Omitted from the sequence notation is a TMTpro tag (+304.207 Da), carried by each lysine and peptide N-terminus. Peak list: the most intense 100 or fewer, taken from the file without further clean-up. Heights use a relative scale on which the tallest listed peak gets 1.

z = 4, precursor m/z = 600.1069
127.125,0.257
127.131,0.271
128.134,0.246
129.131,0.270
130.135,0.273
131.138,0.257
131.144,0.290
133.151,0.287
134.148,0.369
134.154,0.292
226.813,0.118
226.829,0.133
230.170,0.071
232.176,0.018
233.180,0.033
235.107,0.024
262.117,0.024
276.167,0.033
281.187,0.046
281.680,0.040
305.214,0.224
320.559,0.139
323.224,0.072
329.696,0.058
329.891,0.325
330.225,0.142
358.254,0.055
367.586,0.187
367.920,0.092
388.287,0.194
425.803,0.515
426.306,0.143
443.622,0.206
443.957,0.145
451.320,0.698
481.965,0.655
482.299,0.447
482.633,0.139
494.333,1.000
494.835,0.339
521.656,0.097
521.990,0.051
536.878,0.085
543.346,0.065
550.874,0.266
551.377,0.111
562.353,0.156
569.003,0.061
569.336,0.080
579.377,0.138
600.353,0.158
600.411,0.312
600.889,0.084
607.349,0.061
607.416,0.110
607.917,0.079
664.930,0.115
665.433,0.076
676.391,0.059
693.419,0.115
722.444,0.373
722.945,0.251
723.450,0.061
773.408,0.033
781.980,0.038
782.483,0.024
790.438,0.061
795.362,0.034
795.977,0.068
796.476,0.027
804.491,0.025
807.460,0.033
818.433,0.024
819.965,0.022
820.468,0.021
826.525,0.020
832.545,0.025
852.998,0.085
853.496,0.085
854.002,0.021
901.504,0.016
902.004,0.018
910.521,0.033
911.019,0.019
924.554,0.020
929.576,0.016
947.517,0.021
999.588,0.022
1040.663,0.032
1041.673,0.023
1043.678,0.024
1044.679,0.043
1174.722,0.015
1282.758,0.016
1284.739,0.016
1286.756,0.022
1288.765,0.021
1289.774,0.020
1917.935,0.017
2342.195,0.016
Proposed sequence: LKHLLDDFNNQK (prob. 0.99)
Formula: C90[13C]21H180N22[15N]6O29; Matched intensity: 80%; Bonds covered: 10 of 11; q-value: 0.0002; Neutral mass: 2396.398 Da
Interpreted peaks:
reporter	127.13
reporter	127.13
reporter	128.13
reporter	129.13
reporter	130.14
reporter	131.14
reporter	131.14
reporter	133.15
reporter	134.15
reporter	134.15
internal-FN	262.12
y2-NH3++	281.68
intact tag	305.21
b3+++	329.89
b3+++ M+1	330.23
b4+++	367.59
b4+++ M+1	367.92
b2++	425.80
b2++ M+1	426.31
b6+++	443.62
b6+++ M+1	443.96
y1	451.32
b7+++	481.97
b7+++ M+1	482.30
b7+++ M+2	482.63
b3++	494.33
b3++ M+1	494.84
b4++	550.87
b4++ M+1	551.38
y2-NH3	562.35
b9+++	569.00
b9+++ M+1	569.34
y2	579.38
b5++	607.42
b5++ M+1	607.92
b6++	664.93
b6++ M+1	665.43
y3-NH3	676.39
y3	693.42
b7++	722.44
b7++ M+1	722.95
b7++ M+2	723.45
y4-NH3	790.44
b8++	795.98
b8++ M+1	796.48
y4	807.46
b9++	853.00
b9++ M+1	853.50
b9++ M+2	854.00
b10-NH3++	901.50
b10-NH3++ M+1	902.00

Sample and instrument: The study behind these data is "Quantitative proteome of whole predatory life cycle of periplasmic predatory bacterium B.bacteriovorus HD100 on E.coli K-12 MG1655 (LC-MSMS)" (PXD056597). Taxon: Bdellovibrio bacteriovorus HD100. Sample details: strain: HD100 and K-12 MG1655; material: cell pellet; genotype: wild type; medium: Ca/HEPES buffer. Enzyme: trypsin. Instrument: Orbitrap Fusion Lumos.